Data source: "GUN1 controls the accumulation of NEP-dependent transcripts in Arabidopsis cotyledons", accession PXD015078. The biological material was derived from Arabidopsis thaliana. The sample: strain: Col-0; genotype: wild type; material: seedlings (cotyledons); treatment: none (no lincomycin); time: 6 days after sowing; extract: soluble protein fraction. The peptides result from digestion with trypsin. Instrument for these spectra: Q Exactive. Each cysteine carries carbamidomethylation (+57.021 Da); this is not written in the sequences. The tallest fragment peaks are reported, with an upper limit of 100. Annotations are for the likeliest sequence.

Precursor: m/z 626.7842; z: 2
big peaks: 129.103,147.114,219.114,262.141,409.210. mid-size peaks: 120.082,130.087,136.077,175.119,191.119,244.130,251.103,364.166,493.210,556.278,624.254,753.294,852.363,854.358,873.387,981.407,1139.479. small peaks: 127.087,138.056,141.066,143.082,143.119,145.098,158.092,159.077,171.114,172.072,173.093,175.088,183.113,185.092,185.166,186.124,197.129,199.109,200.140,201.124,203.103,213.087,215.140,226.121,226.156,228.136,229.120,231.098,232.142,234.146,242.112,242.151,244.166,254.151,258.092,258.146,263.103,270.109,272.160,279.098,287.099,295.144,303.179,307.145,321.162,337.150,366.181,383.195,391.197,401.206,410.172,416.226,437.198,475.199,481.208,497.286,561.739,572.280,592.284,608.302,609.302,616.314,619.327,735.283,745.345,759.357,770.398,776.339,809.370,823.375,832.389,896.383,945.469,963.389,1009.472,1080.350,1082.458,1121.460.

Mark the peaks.
129.10 -> y1-H2O; 130.09 -> y1-NH3; 143.12 -> a2; 147.11 -> y1; 171.11 -> b2; 244.17 -> a3; 254.15 -> b3-H2O; 272.16 -> b3; 307.15 -> y2; 364.17 -> y3; 383.20 -> b4-H2O; 401.21 -> b4; 475.20 -> y4-H2O; 493.21 -> y4; 624.25 -> y5; 735.28 -> y6-H2O; 753.29 -> y6; 852.36 -> y7; 963.39 -> y8-H2O; 981.41 -> y8; 1082.46 -> y9; 1121.46 -> y10-H2O; 1139.48 -> y10

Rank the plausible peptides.
LGTEVEMEGCK 0.99

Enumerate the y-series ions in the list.
y1, y2, y3, y4, y5, y6, y7, y8, y9 and y10.

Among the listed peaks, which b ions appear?
b2, b3 and b4.